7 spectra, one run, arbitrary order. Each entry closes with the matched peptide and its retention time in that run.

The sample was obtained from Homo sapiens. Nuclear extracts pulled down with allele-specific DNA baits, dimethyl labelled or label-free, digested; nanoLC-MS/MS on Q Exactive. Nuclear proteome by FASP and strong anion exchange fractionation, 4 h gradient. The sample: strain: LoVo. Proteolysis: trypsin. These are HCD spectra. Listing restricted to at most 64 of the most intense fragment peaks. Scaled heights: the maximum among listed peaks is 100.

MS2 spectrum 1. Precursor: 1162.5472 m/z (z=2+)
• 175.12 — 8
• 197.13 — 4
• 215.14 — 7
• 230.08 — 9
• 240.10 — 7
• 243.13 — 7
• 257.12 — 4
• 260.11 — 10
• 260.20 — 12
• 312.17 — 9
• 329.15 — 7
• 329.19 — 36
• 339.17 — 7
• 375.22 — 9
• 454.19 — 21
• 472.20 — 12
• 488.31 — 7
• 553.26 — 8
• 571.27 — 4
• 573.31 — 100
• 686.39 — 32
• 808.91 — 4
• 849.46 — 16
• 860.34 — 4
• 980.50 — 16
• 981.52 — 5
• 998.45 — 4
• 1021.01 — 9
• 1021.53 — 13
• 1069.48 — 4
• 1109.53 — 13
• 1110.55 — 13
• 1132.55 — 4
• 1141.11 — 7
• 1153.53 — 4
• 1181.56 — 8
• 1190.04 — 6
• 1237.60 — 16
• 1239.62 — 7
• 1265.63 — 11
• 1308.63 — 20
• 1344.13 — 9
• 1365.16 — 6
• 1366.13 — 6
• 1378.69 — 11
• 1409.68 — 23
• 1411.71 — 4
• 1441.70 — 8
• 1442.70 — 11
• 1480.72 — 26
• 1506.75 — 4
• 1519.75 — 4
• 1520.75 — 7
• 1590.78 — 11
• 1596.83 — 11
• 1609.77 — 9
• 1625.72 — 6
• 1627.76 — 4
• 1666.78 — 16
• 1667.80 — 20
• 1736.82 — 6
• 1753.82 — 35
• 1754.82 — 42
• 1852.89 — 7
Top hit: ELNDVSGEATAQEMYLPFPGR
Confidence: near certain
Close rivals: none
Fragment matches: 573.31 y5, 1754.82 y16 M+1, 329.19 y3, 1753.82 y16, 686.39 y6, 1480.72 y13, 1409.68 y12, 454.19 b4-H2O, 1308.63 y11, 1667.80 y15 M+1, 1666.78 y15, 980.50 y8, 849.46 y7, 1237.60 y10, 1109.53 y9, 472.20 b4, 1609.77 y14, 312.17 y3-NH3, 230.08 internal ND, 175.12 y1, 553.26 b5-H2O, 243.13 b2, 339.17 b3-H2O, 329.15 internal NDV, 1852.89 y17, 215.14 a2, 1736.82 y16-NH3, 571.27 b5, 1069.48 b11-H2O, 1153.53 parent-H2O²⁺, 998.45 b10-H2O
tR = 139.2 min

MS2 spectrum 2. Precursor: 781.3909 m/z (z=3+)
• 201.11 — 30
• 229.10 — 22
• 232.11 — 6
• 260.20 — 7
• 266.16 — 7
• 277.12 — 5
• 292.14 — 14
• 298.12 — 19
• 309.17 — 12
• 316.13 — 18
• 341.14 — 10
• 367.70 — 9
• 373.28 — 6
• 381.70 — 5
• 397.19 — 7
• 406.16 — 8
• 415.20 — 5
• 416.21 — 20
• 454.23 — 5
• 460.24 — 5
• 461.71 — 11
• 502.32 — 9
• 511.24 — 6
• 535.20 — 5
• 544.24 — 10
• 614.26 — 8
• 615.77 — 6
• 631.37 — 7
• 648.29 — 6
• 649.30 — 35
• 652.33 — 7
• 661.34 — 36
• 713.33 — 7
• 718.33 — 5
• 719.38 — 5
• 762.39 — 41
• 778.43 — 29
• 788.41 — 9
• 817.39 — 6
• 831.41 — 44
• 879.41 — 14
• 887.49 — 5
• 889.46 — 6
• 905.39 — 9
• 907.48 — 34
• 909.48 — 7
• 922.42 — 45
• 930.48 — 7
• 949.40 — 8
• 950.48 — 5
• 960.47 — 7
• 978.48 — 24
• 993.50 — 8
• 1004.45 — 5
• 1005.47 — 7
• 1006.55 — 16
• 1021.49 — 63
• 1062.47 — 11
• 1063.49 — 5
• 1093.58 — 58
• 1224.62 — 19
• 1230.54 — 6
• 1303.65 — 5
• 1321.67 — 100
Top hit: (carb)-KHPNEIC(cam)VPMSVEFEELLK
Confidence: near certain
Close rivals: none
Fragment matches: 1321.67 y11, 1021.49 b8, 1093.58 y9, 922.42 b7, 762.39 b6, 661.34 y11²⁺, 649.30 b5, 907.48 y7, 201.11 internal PM-CO, 778.43 y6, 229.10 internal PM, 1224.62 y10, 298.12 internal PMS-H2O, 316.13 internal PMS, 1006.55 y8, 292.14 b2-NH3, 309.17 b2, 461.71 b7²⁺, 341.14 internal PNE, 544.24 internal PMSVE, 502.32 y4, 905.39 b7-NH3, 406.16 internal EFE, 614.26 internal PNEIC(cam), 993.50 a8, 652.33 y11-H2O²⁺, 713.33 internal PNEIC(cam)V, 260.20 y2, 631.37 y5, 373.28 y3, 511.24 b8²⁺, 889.46 y7-H2O, 1303.65 y11-H2O, 454.23 internal PNEI, 1004.45 b8-NH3, 381.70 b6²⁺, 535.20 internal EFEE, 277.12 internal EF, 415.20 internal VPMS
tR = 176.1 min

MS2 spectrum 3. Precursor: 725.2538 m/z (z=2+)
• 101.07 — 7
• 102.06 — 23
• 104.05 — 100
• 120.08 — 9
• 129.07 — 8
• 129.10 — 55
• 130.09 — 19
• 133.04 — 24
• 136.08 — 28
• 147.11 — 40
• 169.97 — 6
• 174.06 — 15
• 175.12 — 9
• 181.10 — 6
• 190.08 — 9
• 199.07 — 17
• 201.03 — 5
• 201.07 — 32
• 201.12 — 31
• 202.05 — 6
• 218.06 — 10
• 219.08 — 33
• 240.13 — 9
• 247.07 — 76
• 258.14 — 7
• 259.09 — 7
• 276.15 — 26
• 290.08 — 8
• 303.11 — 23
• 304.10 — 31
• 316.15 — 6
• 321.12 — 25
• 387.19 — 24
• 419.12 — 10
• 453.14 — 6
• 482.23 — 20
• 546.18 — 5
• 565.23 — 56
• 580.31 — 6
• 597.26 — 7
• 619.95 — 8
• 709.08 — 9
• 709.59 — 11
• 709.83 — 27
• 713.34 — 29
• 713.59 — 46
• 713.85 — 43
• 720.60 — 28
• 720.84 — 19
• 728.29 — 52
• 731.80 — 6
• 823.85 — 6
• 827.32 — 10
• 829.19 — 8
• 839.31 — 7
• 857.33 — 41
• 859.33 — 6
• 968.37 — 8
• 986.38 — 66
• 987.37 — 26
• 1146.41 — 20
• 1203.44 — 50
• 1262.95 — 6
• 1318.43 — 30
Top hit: MN(deam)GC(cam)EEYC(cam)EEK
Confidence: near certain
Close rivals: none
Fragment matches: 104.05 immonium M, 247.07 b2, 986.38 y7, 565.23 y4, 129.10 y1-H2O, 728.29 y5, 1203.44 y9, 857.33 y6, 147.11 y1, 219.08 a2, 304.10 b3, 136.08 immonium Y, 276.15 y2, 387.19 y3-H2O, 133.04 immonium C(cam), 102.06 immonium E, 1146.41 y8, 130.09 y1-NH3, 218.06 internal GC(cam), 419.12 internal C(cam)EE, 968.37 y7-H2O, 290.08 internal C(cam)E, 259.09 internal EE, 258.14 y2-H2O, 839.31 y6-H2O, 453.14 internal EYC(cam)
tR = 17.8 min

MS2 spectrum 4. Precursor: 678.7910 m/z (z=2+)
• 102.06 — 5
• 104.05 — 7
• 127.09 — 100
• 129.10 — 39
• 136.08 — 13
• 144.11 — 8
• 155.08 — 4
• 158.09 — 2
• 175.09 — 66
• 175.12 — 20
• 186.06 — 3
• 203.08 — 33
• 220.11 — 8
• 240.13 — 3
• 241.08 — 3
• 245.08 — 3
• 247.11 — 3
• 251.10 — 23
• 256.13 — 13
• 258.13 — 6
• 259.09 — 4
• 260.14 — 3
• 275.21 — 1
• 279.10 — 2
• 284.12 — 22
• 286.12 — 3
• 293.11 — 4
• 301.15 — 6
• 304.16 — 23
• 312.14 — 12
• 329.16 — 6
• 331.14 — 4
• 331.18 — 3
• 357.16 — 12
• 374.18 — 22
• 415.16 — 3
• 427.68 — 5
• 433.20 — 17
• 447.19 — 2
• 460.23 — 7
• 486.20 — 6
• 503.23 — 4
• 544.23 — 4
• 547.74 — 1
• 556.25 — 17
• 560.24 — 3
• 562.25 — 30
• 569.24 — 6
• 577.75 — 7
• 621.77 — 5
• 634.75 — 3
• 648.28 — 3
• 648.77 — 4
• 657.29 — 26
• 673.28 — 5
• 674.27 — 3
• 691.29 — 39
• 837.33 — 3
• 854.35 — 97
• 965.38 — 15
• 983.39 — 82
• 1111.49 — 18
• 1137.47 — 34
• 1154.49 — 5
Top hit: (carb)-AMKEYEEEER
Confidence: near certain
Close rivals: none
Fragment matches: 854.35 y6, 983.39 y7, 691.29 y5, 562.25 y4, 304.16 y2, 374.18 b3, 175.12 y1, 1111.49 y8, 556.25 y8²⁺, 433.20 y3, 965.38 y7-H2O, 136.08 immonium Y, 357.16 b3-NH3, 104.05 immonium M, 486.20 b4-NH3, 673.28 y5-H2O, 102.06 immonium E, 427.68 y6²⁺, 621.77 y9²⁺, 259.09 internal EE, 293.11 internal EY, 544.23 y4-H2O, 503.23 b4, 260.14 internal MK, 241.08 internal EE-H2O, 648.28 b5-H2O, 837.33 y6-NH3, 158.09 y1-NH3, 547.74 y8-NH3²⁺
tR = 20.2 min

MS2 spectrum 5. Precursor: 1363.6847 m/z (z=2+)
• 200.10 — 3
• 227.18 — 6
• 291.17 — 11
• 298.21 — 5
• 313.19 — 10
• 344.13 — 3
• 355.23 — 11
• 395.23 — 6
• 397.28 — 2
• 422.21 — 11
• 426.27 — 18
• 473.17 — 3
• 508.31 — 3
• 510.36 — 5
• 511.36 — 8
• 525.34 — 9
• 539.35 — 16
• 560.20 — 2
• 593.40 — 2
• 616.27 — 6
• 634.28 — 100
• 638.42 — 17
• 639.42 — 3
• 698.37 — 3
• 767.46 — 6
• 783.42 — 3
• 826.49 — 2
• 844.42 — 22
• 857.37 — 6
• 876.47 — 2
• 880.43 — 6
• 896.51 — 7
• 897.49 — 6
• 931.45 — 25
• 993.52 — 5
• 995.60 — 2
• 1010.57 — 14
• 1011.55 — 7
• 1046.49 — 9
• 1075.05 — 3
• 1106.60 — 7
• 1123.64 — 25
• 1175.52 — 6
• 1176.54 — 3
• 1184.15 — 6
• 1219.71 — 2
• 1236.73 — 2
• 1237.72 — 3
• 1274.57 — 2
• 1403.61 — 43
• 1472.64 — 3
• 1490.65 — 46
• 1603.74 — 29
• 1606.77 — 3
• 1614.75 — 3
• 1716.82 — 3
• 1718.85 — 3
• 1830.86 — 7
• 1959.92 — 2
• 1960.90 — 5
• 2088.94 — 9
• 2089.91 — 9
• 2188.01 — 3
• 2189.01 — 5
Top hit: LLQALVEENIISPMEDSPIPDMSGK
Confidence: near certain
Close rivals: none
Fragment matches: 634.28 y6, 1490.65 y14, 1403.61 y13, 1603.74 y15, 931.45 y9, 1123.64 b10, 844.42 y8, 426.27 b4, 638.42 b6, 539.35 b5, 422.21 y4, 355.23 b3, 291.17 y3, 313.19 internal LQA, 2088.94 y19, 511.36 a5, 1106.60 b10-NH3, 1830.86 y17, 896.51 b8, 1175.52 y11, 616.27 y6-H2O, 227.18 b2, 767.46 b7, 395.23 internal SPIP, 993.52 b9-NH3, 2189.01 y20 M+1, 1472.64 y14-H2O, 1716.82 y16, 473.17 internal PMED, 2188.01 y20, 344.13 internal PDM, 200.10 internal QA, 560.20 internal PMEDS
tR = 206.5 min

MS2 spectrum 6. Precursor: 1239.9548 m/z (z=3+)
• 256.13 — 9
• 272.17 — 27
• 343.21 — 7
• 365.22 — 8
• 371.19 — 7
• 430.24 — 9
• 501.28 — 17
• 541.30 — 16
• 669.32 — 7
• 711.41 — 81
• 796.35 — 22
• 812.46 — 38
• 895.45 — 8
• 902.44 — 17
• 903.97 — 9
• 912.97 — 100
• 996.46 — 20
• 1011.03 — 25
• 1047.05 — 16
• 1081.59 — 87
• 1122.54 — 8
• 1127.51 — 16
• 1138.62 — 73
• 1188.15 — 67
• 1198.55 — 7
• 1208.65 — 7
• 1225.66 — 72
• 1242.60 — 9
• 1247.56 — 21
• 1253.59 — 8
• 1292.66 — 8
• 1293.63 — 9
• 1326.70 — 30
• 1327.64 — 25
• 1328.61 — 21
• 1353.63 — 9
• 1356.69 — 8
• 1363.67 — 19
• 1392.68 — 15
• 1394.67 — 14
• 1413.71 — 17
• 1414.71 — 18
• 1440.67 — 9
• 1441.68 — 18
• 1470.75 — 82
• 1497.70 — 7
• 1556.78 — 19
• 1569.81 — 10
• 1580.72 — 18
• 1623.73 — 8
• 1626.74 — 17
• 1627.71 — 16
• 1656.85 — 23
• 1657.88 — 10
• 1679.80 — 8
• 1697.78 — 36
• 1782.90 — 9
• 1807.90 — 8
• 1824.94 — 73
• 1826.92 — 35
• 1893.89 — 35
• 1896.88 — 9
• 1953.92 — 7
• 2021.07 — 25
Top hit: M(ox)DKEYLSLMAELGEAPVPASVGSTSGPATTPLASAPR
Confidence: near certain
Close rivals: none
Fragment matches: 912.97 y20²⁺, 1081.59 y11, 1470.75 y16, 711.41 y7, 1824.94 y20, 1138.62 y12, 1225.66 y13, 812.46 y8, 1697.78 b15, 1893.89 b17, 1326.70 y14, 272.17 y2, 2021.07 y22, 1011.03 y22²⁺, 1656.85 y18, 796.35 b6, 996.46 b8, 1414.71 y15 M+1, 501.28 y5, 1626.74 b14, 1413.71 y15, 541.30 y11²⁺, 1127.51 b9, 1394.67 b28-NH3²⁺, 1569.81 y17, 1440.67 b12, 903.97 y20-H2O²⁺, 430.24 y4, 256.13 internal PAS, 1679.80 b34-NH3²⁺, 365.22 internal APVP, 1807.90 y20-NH3, 343.21 y3, 1198.55 b10, 371.19 internal AELG, 1497.70 b13
tR = 181.6 min

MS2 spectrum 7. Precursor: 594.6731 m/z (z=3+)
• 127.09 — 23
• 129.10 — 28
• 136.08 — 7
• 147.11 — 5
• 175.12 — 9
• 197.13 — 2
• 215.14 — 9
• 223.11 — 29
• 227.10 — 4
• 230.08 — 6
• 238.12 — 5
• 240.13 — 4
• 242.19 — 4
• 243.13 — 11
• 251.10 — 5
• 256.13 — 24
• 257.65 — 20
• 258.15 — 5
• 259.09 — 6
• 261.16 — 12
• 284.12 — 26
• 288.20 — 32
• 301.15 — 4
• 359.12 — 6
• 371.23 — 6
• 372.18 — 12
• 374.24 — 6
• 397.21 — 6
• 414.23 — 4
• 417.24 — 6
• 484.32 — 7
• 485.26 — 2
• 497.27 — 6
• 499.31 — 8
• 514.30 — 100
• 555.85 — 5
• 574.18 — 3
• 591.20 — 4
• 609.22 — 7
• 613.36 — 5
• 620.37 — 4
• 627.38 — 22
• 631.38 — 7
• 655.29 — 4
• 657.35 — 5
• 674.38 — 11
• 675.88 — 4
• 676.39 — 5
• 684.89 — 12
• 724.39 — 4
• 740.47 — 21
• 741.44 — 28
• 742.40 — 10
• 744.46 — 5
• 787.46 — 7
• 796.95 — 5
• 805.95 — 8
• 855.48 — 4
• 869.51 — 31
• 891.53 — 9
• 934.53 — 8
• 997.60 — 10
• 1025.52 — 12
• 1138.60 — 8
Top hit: (carb)-KEIEELKELLPEIR
Confidence: near certain
Close rivals: none
Fragment matches: 514.30 y4, 288.20 y2, 869.51 y7, 741.44 y12²⁺, 284.12 b2-NH3, 627.38 y5, 740.47 y6, 257.65 y4²⁺, 372.18 internal EIE, 684.89 y11²⁺, 1025.52 b8-NH3, 674.38 b11-H2O²⁺, 243.13 internal EI, 997.60 y8, 175.12 y1, 215.14 internal EI-CO, 499.31 y8²⁺, 1138.60 b9-NH3, 805.95 y13²⁺, 484.32 internal LKEL, 397.21 b3-NH3, 371.23 internal ELK, 497.27 y4-NH3, 259.09 internal EE, 417.24 y3, 555.85 y9²⁺, 796.95 y13-H2O²⁺, 676.39 y11-H2O²⁺ M+1, 227.10 internal PE, 620.37 y10²⁺, 414.23 b3, 675.88 y11-H2O²⁺, 655.29 b5-NH3, 301.15 b2, 242.19 internal LK, 485.26 internal IEEL
tR = 145.9 min